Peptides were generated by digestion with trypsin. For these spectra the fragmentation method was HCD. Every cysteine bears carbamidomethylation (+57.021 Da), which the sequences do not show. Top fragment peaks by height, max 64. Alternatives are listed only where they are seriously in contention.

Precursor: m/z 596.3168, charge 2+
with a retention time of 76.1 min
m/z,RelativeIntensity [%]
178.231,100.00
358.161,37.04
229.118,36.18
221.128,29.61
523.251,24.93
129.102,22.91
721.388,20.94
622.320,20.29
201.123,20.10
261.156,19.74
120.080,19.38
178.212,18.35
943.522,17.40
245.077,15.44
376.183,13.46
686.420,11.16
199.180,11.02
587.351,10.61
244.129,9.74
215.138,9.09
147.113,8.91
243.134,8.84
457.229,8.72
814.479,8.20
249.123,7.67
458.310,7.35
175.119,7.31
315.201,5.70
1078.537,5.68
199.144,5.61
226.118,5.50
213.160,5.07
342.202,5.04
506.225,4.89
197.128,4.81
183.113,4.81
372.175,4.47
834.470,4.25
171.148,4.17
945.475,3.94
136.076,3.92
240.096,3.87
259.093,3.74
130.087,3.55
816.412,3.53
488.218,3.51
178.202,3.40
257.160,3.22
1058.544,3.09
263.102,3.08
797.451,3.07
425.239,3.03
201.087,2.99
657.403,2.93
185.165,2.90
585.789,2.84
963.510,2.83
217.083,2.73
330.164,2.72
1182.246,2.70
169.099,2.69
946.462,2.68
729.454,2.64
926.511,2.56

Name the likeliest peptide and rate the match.
* IDEIVVFDNK: 99%

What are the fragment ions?
120.080 Imm-F, 129.102 y1-18, 130.087 y1-17, 147.113 y1, 201.123 a2, 229.118 b2, 244.129 y2-17, 261.156 y2, 330.164 a3, 342.202 int EIV, 358.161 b3, 376.183 y3, 457.229 int DEIV, 506.225 y4-17, 523.251 y4, 622.320 y5, 721.388 y6, 834.470 y7, 963.510 y8, 1078.537 y9

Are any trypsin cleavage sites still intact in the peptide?
No site was missed.

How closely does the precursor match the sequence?
Theoretical m/z = 596.3164, thus error = +0.6 ppm.

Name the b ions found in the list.
b2 and b3.

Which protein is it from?
(thale cress) hypothetical protein (AT9943_LOCUS19557, A0A7G2FF39), residues 166 to 175 (shared; other genes: 4).